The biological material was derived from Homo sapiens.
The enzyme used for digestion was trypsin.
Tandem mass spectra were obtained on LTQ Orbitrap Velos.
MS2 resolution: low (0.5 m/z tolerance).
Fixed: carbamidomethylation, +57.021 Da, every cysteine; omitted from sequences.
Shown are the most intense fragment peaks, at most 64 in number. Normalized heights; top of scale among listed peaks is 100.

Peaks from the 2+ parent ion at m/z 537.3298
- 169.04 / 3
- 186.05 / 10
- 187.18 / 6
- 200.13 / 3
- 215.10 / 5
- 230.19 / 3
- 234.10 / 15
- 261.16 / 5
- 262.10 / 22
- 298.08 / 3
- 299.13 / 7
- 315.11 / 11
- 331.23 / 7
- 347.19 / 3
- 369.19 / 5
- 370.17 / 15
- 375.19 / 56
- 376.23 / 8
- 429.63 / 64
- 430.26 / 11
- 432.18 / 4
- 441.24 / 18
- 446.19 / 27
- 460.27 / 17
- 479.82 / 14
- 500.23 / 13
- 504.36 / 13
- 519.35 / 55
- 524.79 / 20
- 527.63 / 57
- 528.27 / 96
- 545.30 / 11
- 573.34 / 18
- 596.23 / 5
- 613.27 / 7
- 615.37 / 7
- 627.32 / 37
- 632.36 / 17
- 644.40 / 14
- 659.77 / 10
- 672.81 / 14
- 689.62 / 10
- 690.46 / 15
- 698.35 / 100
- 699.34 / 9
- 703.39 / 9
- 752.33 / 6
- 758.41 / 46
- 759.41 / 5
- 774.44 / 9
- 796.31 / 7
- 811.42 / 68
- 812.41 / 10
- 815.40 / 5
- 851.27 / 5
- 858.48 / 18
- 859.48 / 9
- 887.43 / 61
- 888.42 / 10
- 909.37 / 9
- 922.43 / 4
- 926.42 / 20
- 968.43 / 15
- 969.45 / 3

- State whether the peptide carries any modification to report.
  No reportable modification.

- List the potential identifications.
  * VSSRLRLSR - 90%

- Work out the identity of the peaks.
  528.27 (parent-H2O^2+), 887.43 (y7), 375.19 (y3), 262.10 (y2), 644.40 (y5), 430.26 (b4), 888.42 (y7 iso1), 376.23 (y3 iso1), 169.04 (b2-H2O)